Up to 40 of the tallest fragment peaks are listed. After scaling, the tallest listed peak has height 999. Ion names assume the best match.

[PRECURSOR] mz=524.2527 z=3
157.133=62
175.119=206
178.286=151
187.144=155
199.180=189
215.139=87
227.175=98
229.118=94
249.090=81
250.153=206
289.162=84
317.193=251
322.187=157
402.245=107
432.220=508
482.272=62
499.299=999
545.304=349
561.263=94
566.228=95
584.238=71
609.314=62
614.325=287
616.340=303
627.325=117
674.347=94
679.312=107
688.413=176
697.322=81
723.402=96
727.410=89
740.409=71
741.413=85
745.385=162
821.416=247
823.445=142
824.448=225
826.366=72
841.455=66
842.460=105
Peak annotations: 175.12 = y1, 249.09 = b2, 317.19 = y3, 432.22 = y4, 545.30 = y5, 566.23 = b5-H2O, 584.24 = b5, 616.34 = y6, 679.31 = b6-H2O, 697.32 = b6, 745.39 = y7, 826.37 = b7
Leading candidate: TM[Oxidation]YATLEEAIDAAR
Confidence: 0.99
Modifications: oxidation on M2
Monoisotopic mass: 1569.7345 Da
Precursor mass error: +1.1 ppm
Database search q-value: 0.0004
From protein: Acidic protein MsyB (msyB, P25738)
Species: Escherichia coli
Precursor neutral mass: 1569.736 Da
Residues whose order the peaks leave open: T1-M2, Y3-T5

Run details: Origin (species): Escherichia coli. Sample details: run type: fraction series; strain: K12; material: affinity pull-down eluate from cell lysate; genotype: SPA-tagged nusG; treatment: anti-FLAG pull-down, bait NusG; extract: sulfo-SDA crosslinked tryptic peptides, peptide size exclusion fraction; fraction: SEC fraction 10. The proteins had been digested by trypsin. Data were collected on Orbitrap Fusion Lumos.